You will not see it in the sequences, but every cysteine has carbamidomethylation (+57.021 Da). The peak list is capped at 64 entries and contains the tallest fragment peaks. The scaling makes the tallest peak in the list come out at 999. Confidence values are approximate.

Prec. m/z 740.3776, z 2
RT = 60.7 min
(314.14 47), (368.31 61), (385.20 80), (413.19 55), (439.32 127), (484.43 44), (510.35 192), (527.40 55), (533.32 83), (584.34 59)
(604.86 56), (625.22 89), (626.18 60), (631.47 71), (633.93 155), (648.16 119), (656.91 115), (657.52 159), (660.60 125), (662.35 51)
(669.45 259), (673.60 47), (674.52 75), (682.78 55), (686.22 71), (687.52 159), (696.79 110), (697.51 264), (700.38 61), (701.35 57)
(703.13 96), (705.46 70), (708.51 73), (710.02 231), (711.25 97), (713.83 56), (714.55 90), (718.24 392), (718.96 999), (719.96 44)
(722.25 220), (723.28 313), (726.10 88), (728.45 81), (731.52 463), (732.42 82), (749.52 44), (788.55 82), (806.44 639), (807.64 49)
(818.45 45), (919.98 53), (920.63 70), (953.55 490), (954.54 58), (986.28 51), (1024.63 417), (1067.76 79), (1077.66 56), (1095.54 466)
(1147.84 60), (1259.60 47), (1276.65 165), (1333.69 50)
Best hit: no peptide assigned
Precursor neutral mass: 1478.741 Da

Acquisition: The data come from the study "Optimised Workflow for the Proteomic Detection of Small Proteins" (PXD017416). The sample originates from Bacillus subtilis subsp. subtilis str. 168. The sample: strain: 168 trp+; material: cells; extract: Lys-C digest; method: LTQ Orbitrap Elite, CID. MS/MS fragmentation: CID. Fragment tolerance: 0.5 m/z.